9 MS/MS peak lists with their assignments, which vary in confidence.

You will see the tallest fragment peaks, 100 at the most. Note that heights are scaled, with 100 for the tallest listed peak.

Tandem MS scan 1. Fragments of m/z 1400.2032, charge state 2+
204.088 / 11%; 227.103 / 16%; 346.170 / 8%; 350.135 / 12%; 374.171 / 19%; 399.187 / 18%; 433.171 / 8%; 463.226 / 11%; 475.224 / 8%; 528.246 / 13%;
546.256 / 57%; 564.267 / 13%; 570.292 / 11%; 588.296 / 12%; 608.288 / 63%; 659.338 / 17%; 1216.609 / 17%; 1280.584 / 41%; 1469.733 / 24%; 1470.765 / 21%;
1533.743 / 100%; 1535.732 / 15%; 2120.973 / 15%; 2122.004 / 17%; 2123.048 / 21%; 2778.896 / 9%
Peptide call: FSDLTIPEFTLPGVPTEVM(+15.99)VPC(+57.02)FGK with an M+2 precursor
Confidence: 0.85
Close rivals: FSDLTIPEFTLPGVP(+15.99)TEVMVPC(+57.02)FGK with an M+2 precursor [0.05]
Theoretical neutral mass: 2796.3754 Da
Precursor neutral mass: 2798.392 Da (M+2 peak)
Order taken from the database: F1-D3, I6-L11, P12-V20, P21-K25
Fragment annotation under the best match:
1533.743  y14
608.288  y5
546.256  b5-H2O
374.171  int PEF
1216.609  y11-CH4SO
659.338  b6-H2O
227.103  int PE
564.267  b5
350.135  b3
463.226  b4
475.224  int EVM(+15.99)V

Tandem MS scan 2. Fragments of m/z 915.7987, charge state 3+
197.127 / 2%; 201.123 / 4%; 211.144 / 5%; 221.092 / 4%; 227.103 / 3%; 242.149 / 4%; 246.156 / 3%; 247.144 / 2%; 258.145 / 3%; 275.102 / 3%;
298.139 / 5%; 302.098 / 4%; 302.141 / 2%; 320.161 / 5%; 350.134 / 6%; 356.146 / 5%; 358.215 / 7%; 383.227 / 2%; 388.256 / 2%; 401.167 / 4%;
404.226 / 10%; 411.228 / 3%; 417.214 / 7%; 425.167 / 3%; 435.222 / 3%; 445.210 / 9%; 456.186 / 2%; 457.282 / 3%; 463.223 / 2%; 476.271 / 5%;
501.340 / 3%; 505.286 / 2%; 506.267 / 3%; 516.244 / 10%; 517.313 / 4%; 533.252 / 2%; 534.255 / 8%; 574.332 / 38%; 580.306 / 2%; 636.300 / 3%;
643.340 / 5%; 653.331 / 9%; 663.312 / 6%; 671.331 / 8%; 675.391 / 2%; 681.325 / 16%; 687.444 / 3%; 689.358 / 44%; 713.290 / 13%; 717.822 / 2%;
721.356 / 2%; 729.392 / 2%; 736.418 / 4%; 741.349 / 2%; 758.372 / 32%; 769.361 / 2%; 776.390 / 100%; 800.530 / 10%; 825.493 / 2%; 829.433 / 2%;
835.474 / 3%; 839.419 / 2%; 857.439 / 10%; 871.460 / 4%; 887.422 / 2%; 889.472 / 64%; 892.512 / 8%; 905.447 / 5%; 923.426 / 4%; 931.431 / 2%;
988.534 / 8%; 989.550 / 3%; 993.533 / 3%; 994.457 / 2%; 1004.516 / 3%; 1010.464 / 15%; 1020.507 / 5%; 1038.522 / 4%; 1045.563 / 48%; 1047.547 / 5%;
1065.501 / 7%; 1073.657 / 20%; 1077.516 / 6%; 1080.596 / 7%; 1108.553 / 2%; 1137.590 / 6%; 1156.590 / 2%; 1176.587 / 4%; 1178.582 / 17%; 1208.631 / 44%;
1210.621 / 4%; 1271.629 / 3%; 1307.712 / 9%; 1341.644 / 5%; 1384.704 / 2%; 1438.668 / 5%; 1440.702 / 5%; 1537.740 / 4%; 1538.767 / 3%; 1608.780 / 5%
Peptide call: EYGLAFPIFVADDVYGVISN(+0.98)GLSAAR
Confidence: 0.99
Close rivals: none in contention
Theoretical neutral mass: 2744.3697 Da
Error: +1.6 ppm
Precursor neutral mass: 2744.374 Da
Order taken from the database: E1-G3, P7-F9, S23-A24, A25-R26
Fragment annotation:
776.390  y8
889.472  y9
1045.563  y11
689.358  y7
1208.631  b11
574.332  y6
758.372  y8-H2O
681.325  b6
516.244  b5-H2O
404.226  y4
445.210  b4-H2O
1307.712  y13
653.331  a6
534.255  b5
988.534  y10
358.215  int FPI
1137.590  b10
350.134  b3
663.312  b6-H2O
320.161  int VYG
643.340  int PIFVAD
1438.668  b13
1608.780  y16
211.144  int PI
1020.507  b9-H2O
1537.740  b14
1038.522  b9
201.123  int IS
221.092  int YG
517.313  y5
242.149  int GLA
401.167  int VADD
302.098  int ADD
871.460  y9-H2O
246.156  y2
457.282  int PIFV
258.145  int GLS
435.222  a4
275.102  b2-H2O
463.223  b4
247.144  int FV

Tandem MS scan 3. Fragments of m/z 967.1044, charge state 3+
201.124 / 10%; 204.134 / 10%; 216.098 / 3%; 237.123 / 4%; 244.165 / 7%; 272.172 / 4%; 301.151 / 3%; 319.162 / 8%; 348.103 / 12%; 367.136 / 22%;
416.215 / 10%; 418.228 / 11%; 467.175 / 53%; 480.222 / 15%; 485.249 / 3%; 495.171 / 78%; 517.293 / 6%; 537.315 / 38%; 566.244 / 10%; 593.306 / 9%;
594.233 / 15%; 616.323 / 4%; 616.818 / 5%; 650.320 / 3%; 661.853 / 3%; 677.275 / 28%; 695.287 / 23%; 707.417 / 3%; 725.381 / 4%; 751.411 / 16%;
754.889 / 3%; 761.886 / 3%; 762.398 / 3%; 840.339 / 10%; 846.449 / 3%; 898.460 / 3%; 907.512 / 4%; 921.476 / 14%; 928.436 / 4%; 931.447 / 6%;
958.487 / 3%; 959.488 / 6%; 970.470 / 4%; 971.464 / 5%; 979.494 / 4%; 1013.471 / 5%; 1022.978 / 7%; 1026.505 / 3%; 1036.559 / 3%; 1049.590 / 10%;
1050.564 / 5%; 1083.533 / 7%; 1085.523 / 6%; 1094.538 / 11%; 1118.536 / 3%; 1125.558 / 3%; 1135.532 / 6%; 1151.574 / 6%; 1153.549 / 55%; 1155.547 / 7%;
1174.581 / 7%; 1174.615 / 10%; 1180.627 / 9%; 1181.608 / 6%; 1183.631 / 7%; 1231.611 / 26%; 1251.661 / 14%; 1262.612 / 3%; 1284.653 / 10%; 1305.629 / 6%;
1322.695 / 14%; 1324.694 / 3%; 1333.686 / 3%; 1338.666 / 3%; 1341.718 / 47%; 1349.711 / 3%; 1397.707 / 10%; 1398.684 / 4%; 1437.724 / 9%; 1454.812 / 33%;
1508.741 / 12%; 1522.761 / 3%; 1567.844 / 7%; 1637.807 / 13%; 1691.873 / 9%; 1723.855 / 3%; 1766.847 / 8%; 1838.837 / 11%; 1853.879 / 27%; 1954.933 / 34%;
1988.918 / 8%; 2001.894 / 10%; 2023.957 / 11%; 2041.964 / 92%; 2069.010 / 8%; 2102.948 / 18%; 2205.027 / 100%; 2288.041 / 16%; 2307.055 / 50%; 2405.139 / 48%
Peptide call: C(+39.99)FGFVTYSTSEEADAAMAARPHVVDGK
Confidence: 0.70
Close rivals: none in contention
Precursor neutral mass: 2898.291 Da
Fragment annotation:
2205.027  y21
2041.964  y20
495.171  b4
1153.549  y22^2+
467.175  a4
2405.139  y23
1954.933  y19
677.275  b6-H2O
1853.879  y18
695.287  b6
751.411  y7
2288.041  y22-H2O
594.233  b5
1251.661  y12
1322.695  y13
1637.807  y16
348.103  b3
2023.957  y20-H2O
418.228  y4
201.124  int VT
566.244  a5
204.134  y2
1049.590  y10
840.339  b7-H2O
1180.627  y11
1437.724  y14
319.162  y3
1766.847  y17
517.293  y5
907.512  y8
754.889  y15^2+
301.151  y3-H2O
661.853  y13^2+

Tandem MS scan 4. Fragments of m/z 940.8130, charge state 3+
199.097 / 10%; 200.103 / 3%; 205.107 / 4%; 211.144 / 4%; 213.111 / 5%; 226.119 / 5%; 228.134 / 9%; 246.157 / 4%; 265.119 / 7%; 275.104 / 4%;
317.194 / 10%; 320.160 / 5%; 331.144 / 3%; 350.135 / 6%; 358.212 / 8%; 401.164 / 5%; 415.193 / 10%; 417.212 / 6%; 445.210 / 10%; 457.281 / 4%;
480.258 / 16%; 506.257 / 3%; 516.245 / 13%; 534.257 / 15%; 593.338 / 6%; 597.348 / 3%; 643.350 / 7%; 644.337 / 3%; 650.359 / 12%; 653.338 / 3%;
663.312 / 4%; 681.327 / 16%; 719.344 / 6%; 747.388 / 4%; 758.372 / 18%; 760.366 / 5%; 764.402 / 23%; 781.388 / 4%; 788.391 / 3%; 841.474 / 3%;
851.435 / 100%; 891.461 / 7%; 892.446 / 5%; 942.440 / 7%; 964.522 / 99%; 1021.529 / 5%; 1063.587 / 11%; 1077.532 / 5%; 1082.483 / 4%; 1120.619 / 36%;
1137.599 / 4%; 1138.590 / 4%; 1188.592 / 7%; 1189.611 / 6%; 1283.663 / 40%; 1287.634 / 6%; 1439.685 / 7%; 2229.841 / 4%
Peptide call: EYGLAFPIFVADDVYGVISNGLYAAR
Confidence: 0.75
Close rivals: none in contention
Precursor neutral mass: 2819.417 Da
Fragment annotation:
851.435  y8
964.522  y9
1283.663  y12
1120.619  y11
764.402  y7
480.258  y4
681.327  b6
534.257  b5
516.245  b5-H2O
650.359  y6
1063.587  y10
445.210  b4-H2O
317.194  y3
358.212  int FPI
265.119  a2
891.461  b8
643.350  int PIFVAD
350.135  b3
417.212  y8-H2O^2+
593.338  y5
320.160  int VYG
401.164  int VADD
760.366  b7-H2O
275.104  b2-H2O
747.388  y7-NH3
663.312  b6-H2O
211.144  int PI
246.157  y2
1137.599  b10
457.281  int PIFV

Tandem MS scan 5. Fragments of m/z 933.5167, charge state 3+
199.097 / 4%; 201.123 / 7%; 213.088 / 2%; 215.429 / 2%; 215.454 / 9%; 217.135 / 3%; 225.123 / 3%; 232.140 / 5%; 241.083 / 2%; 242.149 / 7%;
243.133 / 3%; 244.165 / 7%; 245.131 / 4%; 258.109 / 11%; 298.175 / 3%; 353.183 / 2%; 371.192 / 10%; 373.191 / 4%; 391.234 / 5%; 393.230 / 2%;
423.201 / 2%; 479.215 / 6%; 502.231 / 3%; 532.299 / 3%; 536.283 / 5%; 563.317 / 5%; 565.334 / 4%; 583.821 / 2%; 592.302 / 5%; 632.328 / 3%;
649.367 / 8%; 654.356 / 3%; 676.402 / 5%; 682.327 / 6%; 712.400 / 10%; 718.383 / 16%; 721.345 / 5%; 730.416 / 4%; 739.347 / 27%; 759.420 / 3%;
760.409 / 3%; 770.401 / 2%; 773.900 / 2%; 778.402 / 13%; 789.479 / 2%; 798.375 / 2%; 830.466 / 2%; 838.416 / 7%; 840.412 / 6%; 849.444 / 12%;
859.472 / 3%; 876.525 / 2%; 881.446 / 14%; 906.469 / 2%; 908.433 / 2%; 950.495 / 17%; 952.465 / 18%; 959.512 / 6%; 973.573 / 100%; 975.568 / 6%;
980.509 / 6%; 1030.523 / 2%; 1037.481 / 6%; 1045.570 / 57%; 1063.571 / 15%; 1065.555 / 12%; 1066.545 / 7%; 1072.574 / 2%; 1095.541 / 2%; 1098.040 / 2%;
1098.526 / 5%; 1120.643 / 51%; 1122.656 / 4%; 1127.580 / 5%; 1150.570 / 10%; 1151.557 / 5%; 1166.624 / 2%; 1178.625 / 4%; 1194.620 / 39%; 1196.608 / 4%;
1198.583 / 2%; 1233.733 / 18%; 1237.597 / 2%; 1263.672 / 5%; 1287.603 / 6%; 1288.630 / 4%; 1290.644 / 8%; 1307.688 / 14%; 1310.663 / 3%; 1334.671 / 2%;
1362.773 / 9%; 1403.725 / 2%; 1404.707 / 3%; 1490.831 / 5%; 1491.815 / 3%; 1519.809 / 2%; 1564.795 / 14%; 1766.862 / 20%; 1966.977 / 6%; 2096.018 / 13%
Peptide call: ADVHLLEATLMLQELFPSILATFPK with an M+1 precursor
Confidence: 0.99
Close rivals: none in contention
Theoretical neutral mass: 2796.5136 Da
Precursor neutral mass: 2797.528 Da (M+1 peak)
Order taken from the database: A1-H4, A21-T22, P24-K25
Fragment annotation:
973.573  y9
1045.570  b10-H2O
1120.643  y10
1194.620  b11
1233.733  y11
950.495  b9
718.383  b13^2+
1063.571  b10
1564.795  b14
1307.688  b12
778.402  b7
849.444  b8
258.109  int QE
371.192  int LQE
1362.773  y12
649.367  b6
201.123  int SI
242.149  int LQ
244.165  y2
536.283  b5
676.402  y6
1490.831  y13
391.234  y3
563.317  y5
245.131  int LM
373.191  int MLQ
760.409  b7-H2O
502.231  int MLQE
243.133  int LE
859.472  y15-NH3^2+
654.356  b12^2+
298.175  int PSI
532.299  b10^2+
217.135  int LM-CO
225.123  int LE-H2O
789.479  y7
876.525  y8
423.201  b4
773.900  b14-H2O^2+
1166.624  a11
353.183  int LQE-H2O

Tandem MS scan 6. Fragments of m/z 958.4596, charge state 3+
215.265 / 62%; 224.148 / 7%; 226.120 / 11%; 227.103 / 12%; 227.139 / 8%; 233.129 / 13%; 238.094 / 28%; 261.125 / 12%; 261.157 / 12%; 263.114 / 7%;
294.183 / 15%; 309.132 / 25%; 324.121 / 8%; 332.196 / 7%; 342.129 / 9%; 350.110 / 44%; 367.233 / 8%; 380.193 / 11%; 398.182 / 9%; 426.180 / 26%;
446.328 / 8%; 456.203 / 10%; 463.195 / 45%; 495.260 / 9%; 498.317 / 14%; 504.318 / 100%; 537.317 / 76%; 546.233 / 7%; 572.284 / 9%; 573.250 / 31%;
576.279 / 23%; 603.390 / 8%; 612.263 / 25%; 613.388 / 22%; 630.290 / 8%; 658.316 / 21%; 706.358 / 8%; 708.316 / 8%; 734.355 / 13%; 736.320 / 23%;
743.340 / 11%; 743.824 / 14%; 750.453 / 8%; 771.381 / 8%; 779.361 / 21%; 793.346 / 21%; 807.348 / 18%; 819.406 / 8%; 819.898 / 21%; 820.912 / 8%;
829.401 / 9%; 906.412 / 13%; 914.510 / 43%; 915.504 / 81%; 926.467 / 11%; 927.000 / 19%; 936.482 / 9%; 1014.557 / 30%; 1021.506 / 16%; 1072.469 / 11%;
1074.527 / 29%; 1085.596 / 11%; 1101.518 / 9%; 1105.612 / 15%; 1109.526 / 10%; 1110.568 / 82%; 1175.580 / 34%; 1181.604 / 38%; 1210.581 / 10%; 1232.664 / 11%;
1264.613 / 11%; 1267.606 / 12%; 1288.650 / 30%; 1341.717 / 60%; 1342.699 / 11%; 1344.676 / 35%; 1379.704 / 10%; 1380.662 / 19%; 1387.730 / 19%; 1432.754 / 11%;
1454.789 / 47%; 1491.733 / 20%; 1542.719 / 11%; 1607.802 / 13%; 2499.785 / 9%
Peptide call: (+43.01)-GHAFMWNEHLGYVLTC(+57.02)PSNLGTGLR
Confidence: 0.30
Close rivals: none in contention
Precursor neutral mass: 2872.357 Da
Fragment annotation:
914.510  y9
1175.580  y11
1288.650  y12
1074.527  y10
238.094  b2
309.132  b3
793.346  b13^2+
1387.730  y13
743.824  b12^2+
1607.802  y15
1072.469  b18^2+
456.203  b4

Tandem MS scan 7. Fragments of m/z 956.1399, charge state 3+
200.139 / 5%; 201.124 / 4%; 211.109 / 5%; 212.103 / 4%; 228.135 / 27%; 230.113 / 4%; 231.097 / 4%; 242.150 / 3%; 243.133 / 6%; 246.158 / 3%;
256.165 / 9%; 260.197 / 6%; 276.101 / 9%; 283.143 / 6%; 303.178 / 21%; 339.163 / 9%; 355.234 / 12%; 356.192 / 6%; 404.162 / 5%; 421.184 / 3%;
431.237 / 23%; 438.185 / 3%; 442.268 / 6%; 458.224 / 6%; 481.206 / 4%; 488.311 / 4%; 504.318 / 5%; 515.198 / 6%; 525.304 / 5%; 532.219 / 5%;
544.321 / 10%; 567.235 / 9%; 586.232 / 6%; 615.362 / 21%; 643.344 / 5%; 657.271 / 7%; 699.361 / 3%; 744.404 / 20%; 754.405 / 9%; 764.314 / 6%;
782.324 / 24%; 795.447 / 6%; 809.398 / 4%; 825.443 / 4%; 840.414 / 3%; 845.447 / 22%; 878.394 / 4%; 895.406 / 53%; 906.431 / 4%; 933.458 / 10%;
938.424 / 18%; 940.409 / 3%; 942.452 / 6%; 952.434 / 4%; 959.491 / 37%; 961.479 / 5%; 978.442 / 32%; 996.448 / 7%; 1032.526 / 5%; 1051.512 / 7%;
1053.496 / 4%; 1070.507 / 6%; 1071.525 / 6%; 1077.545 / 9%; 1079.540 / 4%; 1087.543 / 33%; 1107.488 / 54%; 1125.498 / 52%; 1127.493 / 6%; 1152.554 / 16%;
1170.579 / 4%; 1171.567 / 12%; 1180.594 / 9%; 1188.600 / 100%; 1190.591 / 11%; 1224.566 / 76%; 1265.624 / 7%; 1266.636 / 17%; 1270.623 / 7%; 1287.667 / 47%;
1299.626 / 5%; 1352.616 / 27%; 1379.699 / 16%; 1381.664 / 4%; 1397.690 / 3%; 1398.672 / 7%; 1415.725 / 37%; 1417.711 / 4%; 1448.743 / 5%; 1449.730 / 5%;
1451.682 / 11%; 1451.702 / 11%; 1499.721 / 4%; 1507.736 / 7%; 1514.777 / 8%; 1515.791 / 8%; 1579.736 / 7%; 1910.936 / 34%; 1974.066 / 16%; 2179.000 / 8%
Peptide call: (+43.01)-AWHESQITEVQVQVTQNTEALQGAR
Confidence: 0.80
Close rivals: none in contention
Precursor neutral mass: 2865.398 Da
Fragment annotation:
1188.600  y11
1224.566  b10
1107.488  b9-H2O
895.406  b7
1125.498  b9
1287.667  y12
1415.725  y13
959.491  y9
1087.543  y10
978.442  b8-H2O
228.135  int VQ
1352.616  b11
782.324  b6
431.237  y4
845.447  y8
303.178  y3
615.362  y6
744.404  y7
1171.567  y11-NH3
1451.682  b12
544.321  y5
567.235  b4
1515.791  y14 isotope
1514.777  y14
1579.736  b13
996.448  b8
1270.623  y12-NH3
1070.507  y10-NH3
942.452  y9-NH3
356.192  int QVQ
458.224  int ESQI
764.314  b6-H2O
200.139  int VQ-CO
1170.579  y11-H2O
212.103  int TQ-H2O
230.113  int TQ
231.097  int TE
1053.496  b18-NH3^2+
201.124  int VT
878.394  b7-NH3
246.158  y2
699.361  y13-H2O^2+
438.185  b3
242.150  int QI

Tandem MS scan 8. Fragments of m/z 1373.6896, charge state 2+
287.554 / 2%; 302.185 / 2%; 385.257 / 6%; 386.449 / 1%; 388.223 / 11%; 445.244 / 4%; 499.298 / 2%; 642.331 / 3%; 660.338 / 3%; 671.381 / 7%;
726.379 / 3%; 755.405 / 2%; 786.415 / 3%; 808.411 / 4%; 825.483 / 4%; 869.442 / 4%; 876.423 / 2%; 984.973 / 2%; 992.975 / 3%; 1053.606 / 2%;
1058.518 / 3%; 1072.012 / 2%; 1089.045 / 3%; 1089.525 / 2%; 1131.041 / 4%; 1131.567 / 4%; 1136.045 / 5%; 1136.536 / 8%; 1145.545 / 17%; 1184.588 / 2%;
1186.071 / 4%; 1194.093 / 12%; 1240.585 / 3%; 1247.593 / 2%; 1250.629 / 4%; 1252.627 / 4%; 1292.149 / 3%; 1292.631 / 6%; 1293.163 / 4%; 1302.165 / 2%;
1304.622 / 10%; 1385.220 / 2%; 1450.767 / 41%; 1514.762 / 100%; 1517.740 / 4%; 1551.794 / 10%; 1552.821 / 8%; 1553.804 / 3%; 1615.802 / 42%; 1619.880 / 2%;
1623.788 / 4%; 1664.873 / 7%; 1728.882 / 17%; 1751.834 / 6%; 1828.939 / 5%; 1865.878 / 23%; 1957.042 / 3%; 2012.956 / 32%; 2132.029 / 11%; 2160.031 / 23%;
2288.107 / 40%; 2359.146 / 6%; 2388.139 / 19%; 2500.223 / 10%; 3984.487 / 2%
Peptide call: no confident match
Precursor neutral mass: 2745.365 Da

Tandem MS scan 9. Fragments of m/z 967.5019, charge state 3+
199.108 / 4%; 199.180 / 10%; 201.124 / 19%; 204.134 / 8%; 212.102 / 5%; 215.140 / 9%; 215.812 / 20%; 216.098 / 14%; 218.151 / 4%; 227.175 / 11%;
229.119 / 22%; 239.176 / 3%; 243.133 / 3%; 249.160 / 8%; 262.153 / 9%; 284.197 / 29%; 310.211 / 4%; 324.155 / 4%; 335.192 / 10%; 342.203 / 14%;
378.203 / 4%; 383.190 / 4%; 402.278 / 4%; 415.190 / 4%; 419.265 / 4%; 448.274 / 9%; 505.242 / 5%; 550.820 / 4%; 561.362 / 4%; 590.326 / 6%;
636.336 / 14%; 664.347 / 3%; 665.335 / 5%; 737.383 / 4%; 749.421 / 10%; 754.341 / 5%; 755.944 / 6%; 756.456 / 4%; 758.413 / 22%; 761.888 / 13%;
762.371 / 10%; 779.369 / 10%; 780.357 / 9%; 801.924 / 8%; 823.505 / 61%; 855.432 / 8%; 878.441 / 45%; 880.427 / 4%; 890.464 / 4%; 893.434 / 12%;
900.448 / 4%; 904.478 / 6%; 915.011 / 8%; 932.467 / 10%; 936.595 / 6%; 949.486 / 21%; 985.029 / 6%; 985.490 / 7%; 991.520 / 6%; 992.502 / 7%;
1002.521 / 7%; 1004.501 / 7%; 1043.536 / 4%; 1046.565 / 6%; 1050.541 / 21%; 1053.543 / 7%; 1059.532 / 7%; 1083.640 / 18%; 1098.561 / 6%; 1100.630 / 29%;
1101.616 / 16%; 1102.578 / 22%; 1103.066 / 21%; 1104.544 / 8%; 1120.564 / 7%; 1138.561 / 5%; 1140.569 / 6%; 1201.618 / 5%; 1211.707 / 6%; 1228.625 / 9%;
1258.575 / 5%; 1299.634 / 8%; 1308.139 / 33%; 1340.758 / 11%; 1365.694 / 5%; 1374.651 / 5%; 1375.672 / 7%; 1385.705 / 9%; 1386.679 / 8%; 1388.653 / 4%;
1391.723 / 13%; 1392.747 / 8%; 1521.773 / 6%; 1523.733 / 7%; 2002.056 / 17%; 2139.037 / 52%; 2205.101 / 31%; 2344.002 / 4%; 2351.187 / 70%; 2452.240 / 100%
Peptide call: GILYTFSDTETDRIWPNINTLLSTK with an M+2 precursor
Confidence: 0.80
Close rivals: none in contention
Precursor neutral mass: 2899.484 Da (M+2 peak)
Fragment annotation:
2452.240  y21
2351.187  y20
1308.139  y22^2+
284.197  b3
1100.630  y10
1102.578  y19^2+
1050.541  y18-NH3^2+
2002.056  y17
335.192  y3
448.274  y4
1299.634  y22-NH3^2+
378.203  int LYT
561.362  y5
550.820  y10^2+

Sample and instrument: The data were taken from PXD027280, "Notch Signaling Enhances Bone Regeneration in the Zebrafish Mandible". Species of origin: Danio rerio. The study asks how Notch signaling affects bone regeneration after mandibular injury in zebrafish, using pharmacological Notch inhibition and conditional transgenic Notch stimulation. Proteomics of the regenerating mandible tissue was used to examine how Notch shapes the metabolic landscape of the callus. Proteolysis was carried out with trypsin. The instrument was Q Exactive HF. Where isotope peaks gave a fragment's charge, it was converted to its singly charged m/z.